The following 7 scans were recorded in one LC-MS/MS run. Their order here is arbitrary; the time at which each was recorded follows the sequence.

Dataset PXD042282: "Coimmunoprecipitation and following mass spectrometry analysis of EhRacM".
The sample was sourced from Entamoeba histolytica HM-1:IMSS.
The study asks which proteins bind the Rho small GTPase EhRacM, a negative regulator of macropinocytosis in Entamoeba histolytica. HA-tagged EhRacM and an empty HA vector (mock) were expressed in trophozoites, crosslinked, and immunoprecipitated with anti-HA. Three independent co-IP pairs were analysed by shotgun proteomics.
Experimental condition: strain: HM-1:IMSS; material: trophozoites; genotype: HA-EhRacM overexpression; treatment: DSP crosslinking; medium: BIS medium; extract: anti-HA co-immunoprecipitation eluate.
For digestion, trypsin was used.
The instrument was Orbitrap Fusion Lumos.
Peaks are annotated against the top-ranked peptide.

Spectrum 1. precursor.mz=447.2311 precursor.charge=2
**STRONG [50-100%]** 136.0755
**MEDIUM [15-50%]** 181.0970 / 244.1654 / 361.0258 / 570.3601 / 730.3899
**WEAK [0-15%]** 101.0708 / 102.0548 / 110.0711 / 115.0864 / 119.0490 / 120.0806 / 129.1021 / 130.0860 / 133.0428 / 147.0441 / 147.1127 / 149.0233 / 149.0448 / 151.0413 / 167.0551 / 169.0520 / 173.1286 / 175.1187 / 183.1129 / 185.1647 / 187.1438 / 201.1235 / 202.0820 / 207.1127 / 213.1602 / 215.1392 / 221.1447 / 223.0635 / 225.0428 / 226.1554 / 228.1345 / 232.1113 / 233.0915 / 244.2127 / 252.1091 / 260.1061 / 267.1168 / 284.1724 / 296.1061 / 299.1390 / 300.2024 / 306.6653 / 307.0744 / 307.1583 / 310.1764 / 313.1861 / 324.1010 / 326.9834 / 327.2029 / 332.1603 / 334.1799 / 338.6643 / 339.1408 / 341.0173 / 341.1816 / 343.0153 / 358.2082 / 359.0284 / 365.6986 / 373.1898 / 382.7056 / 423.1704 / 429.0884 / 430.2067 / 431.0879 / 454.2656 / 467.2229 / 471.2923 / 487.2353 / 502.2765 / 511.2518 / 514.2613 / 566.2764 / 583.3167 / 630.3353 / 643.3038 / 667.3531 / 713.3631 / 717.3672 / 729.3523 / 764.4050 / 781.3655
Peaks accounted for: 147.11 y1, 244.17 y2, 358.21 y3, 471.29 y4, 570.36 y5, 730.39 y6, 365.70 y6^2, 324.10 b2, 423.17 b3, 129.10 y1-H2O, 130.09 y1-NH3, 226.16 y2-H2O, 341.18 y3-NH3, 454.27 y4-NH3, 713.36 y6-NH3, 296.11 a2, 185.16 internal-VL-CO, 213.16 internal-VL, 228.13 internal-LN, 232.11 internal-C[Carbamidomethyl]V-CO, 260.11 internal-C[Carbamidomethyl]V, 327.20 internal-VLN, 373.19 internal-C[Carbamidomethyl]VL, 487.24 internal-C[Carbamidomethyl]VLN, 133.04 imm(C(cam)), 136.08 imm(Y)
Likeliest peptide: YC[Carbamidomethyl]VLNPK
P(correct): 0.99
Close rivals: n/a
Retention time: 38.4 min

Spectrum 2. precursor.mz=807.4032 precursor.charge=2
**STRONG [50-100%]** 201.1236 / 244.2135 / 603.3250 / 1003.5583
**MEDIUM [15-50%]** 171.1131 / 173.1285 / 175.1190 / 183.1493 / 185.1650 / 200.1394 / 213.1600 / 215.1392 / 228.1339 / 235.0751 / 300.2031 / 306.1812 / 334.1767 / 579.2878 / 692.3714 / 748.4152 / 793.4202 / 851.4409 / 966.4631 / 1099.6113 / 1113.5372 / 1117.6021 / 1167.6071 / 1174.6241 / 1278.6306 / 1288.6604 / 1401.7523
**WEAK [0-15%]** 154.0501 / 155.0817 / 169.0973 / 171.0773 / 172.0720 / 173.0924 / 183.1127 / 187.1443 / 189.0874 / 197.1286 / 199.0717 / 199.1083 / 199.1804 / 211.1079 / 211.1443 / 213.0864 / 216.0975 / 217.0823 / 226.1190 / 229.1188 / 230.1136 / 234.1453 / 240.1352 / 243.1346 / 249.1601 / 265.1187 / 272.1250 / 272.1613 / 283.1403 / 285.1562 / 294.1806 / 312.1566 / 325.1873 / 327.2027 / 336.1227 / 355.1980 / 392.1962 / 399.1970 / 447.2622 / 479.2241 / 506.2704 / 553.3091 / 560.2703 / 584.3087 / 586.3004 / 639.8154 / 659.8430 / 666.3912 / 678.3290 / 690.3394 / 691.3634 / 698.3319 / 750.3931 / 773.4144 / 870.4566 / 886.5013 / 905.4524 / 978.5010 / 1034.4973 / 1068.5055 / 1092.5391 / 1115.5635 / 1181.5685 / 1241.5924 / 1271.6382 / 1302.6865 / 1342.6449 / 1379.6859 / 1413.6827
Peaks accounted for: 175.12 y1, 506.27 y4, 603.33 y5, 750.39 y6, 851.44 y7, 966.46 y8, 1113.54 y9, 1241.59 y10, 1342.64 y11, 1413.68 y12, 201.12 b2, 272.16 b3, 392.20 y3-NH3, 586.30 y5-NH3, 698.33 y12-H2O^2, 183.11 b2-H2O, 355.20 b4-H2O, 173.13 a2
Likeliest peptide: SLATQFDTFPPSFR
P(correct): 0.99
Close rivals: n/a
Retention time: 77.3 min

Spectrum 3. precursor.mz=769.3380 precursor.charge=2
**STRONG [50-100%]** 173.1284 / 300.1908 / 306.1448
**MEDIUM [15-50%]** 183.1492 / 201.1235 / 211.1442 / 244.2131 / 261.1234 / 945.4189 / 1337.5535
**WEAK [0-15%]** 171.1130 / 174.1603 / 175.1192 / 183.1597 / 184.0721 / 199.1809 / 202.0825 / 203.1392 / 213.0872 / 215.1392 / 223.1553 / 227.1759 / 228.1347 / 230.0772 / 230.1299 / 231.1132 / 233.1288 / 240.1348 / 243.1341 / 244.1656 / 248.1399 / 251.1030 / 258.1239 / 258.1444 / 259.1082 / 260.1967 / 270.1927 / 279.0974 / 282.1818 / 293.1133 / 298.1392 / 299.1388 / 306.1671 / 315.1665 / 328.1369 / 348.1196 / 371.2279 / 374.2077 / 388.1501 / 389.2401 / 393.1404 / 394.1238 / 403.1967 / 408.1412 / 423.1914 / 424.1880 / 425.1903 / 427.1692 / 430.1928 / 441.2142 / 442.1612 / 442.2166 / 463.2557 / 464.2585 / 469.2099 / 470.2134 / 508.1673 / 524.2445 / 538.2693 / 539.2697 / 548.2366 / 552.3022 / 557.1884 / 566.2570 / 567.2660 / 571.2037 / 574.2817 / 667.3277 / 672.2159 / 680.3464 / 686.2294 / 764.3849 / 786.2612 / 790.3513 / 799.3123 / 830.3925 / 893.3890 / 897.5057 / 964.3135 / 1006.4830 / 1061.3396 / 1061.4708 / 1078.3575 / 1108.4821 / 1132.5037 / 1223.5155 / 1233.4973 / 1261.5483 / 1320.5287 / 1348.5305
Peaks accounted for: 260.20 y2, 389.24 y3, 552.30 y4, 667.33 y5, 830.39 y6, 945.42 y7, 1108.48 y8, 1223.52 y9, 1337.55 y10, 201.12 b2, 315.17 b3, 430.19 b4, 371.23 y3-H2O, 1320.53 y10-NH3, 298.14 b3-NH3, 173.13 a2, 393.14 internal-NDY, 394.12 internal-DYD, 408.14 internal-DYE, 442.16 internal-YDY, 508.17 internal-NDYD, 557.19 internal-DYDY, 571.20 internal-YDYE
Likeliest peptide: SINDYDYDYEIK
P(correct): 0.99
Close rivals: n/a
Retention time: 57.2 min

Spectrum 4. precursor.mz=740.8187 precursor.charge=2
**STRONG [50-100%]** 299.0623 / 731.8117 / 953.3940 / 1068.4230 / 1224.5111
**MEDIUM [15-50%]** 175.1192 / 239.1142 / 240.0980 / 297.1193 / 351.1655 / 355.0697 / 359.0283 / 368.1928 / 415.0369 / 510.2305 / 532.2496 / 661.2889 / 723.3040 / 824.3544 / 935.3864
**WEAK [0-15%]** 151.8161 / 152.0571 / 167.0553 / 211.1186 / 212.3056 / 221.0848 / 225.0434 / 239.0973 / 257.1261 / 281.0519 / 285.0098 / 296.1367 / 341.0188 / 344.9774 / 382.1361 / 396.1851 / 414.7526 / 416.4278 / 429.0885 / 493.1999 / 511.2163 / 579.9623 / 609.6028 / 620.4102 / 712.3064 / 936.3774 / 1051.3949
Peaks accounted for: 175.12 y1, 532.25 y4, 661.29 y5, 824.35 y6, 953.39 y7, 1068.42 y8, 1224.51 y10, 257.13 b2, 935.39 y7-H2O, 936.38 y7-NH3, 1051.39 y8-NH3, 239.11 b2-H2O, 240.10 b2-NH3, 296.14 b3-H2O, 297.12 b3-NH3, 396.19 b4-NH3, 510.23 b5-H2O, 511.22 b5-NH3, 731.81 parent-H2O^2
Likeliest peptide: QQGVDEYENNER
P(correct): 0.99
Close rivals: n/a
Retention time: 30.6 min

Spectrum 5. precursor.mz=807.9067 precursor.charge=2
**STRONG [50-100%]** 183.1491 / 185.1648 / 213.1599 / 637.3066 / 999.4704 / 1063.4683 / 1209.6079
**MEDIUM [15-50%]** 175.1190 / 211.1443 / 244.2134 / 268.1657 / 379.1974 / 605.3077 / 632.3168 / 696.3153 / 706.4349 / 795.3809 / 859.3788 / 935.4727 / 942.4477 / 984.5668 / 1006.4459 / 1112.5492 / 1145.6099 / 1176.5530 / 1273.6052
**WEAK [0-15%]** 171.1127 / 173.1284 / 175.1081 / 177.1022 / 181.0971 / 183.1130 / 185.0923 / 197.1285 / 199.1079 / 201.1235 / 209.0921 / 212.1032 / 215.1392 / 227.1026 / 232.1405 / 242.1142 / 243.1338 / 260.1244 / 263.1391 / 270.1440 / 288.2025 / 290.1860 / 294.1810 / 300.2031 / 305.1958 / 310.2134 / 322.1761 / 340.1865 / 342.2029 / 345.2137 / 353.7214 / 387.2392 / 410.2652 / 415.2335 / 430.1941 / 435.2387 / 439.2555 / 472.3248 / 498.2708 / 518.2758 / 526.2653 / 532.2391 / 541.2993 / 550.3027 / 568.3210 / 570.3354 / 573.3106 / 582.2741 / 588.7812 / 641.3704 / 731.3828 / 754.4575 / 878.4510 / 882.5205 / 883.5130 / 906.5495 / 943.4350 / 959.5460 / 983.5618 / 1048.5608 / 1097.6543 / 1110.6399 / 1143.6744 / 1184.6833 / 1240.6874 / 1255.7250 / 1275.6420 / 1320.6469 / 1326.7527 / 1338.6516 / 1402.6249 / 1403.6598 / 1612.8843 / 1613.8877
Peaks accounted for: 175.12 y1, 288.20 y2, 435.24 y3, 582.27 y4, 696.32 y5, 859.38 y6, 430.19 y6^2, 1006.45 y7, 1063.47 y8, 532.24 y8^2, 1176.55 y9, 588.78 y9^2, 1273.61 y10, 637.31 y10^2, 213.16 b2, 342.20 b3, 439.26 b4, 518.28 y4-CH4SO, 632.32 y5-CH4SO, 795.38 y6-CH4SO, 942.45 y7-CH4SO, 999.47 y8-CH4SO, 1112.55 y9-CH4SO, 1209.61 y10-CH4SO, 605.31 y10-CH4SO^2, 1338.65 y11-CH4SO, 185.16 a2, 268.17 internal-PLG, 322.18 internal-LEP-H2O, 340.19 internal-LEP, 415.23 internal-PLGF
Likeliest peptide: VLEPLGFYNM[Oxidation]M[Oxidation]LR
P(correct): 0.99
Close rivals: n/a
Apparently also in the isolation window: SSLAASITQIAPQIGR (2+), giving 232.14 y2, 570.34 y5, 641.37 y6, 754.46 y7, 882.52 y8, 983.56 y9
Retention time: 71.1 min

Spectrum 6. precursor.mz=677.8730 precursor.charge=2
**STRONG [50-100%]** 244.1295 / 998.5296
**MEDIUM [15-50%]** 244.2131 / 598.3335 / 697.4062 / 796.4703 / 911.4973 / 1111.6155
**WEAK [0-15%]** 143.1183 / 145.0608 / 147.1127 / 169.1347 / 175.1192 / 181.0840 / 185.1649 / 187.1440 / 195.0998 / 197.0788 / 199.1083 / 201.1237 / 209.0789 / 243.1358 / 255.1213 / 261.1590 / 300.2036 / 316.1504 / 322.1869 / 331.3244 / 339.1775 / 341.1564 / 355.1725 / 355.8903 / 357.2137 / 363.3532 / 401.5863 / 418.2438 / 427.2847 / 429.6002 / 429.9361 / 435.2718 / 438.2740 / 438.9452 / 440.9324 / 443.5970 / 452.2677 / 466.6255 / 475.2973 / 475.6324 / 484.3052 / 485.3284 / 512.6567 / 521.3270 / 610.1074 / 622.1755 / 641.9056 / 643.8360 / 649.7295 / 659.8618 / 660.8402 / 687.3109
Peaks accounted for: 175.12 y1, 322.19 y2, 435.27 y3, 598.33 y4, 697.41 y5, 796.47 y6, 911.50 y7, 998.53 y8, 1111.62 y9, 145.06 b2, 244.13 b3, 357.21 b4, 418.24 y3-NH3, 201.12 internal-LS, 261.16 internal-LF, 316.15 internal-LSD
Likeliest peptide: SGVLSDVVYLFR
P(correct): 0.99
Close rivals: n/a
Retention time: 86.9 min

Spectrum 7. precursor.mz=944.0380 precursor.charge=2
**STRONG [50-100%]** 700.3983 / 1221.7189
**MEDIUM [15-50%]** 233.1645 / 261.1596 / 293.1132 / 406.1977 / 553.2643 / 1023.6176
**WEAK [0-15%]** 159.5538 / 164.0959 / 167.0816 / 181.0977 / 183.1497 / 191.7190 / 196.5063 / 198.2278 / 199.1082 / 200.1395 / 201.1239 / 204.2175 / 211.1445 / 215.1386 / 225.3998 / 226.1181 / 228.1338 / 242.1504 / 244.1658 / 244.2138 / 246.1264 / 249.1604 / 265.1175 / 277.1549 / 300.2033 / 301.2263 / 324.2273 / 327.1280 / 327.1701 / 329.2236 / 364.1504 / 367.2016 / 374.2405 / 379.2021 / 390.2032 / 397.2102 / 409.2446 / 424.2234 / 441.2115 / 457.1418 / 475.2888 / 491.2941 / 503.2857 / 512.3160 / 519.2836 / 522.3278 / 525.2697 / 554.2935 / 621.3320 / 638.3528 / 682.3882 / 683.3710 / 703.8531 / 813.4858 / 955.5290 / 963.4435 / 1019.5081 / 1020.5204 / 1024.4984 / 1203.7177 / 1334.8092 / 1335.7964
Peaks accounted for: 374.24 y3, 475.29 y4, 700.40 y6, 813.49 y7, 1023.62 y9, 512.32 y9^2, 1221.72 y11, 1334.81 y12, 261.16 b2, 424.22 b3, 553.26 b4, 682.39 y6-H2O, 683.37 y6-NH3, 1203.72 y11-H2O, 233.16 a2, 525.27 a4, 181.10 internal-PT-H2O, 183.15 internal-LP-CO, 199.11 internal-PT, 200.14 internal-NI-CO, 211.14 internal-LP, 226.12 internal-PQ, 228.13 internal-NI, 249.16 internal-LY-CO, 265.12 internal-YE-CO, 277.15 internal-LY, 293.11 internal-YE, 324.23 internal-PLI, 406.20 internal-LYE, 409.24 internal-LPTP, 441.21 internal-PQTN, 519.28 internal-LYEL, 522.33 internal-PTPLI, 554.29 internal-PQTNI
Likeliest peptide: FLYELPTPLIPQTNIK
P(correct): 0.99
Close rivals: n/a
Retention time: 83.7 min